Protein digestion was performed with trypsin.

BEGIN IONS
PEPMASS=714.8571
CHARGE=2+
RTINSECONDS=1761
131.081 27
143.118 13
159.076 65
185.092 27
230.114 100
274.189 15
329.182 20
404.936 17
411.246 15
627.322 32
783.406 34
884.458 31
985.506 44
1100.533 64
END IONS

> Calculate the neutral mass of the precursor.
Neutral mass = 2 × (m/z − 1.00728) = 1427.700 Da.

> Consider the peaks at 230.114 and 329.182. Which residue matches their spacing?
A difference of 99.068 is observed; it matches valine (V), residue mass 99.068.

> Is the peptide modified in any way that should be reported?
Nope.

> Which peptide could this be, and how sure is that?
SAAVDTTGVSEHVR
Match probability: 99%

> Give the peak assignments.
274.189 (y2) | 411.246 (y3) | 627.322 (y5) | 783.406 (y7) | 884.458 (y8) | 985.506 (y9) | 1100.533 (y10) | 159.076 (b2) | 230.114 (b3) | 329.182 (b4) | 131.081 (a2)

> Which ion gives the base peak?
m/z 230.114 represents b3, namely the first 3 residues (SAA), charge 1+.

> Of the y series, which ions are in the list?
y2, y3, y5, y7, y8, y9 and y10.

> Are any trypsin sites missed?
Missed cleavages: none.

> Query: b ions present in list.
b2, b3 and b4.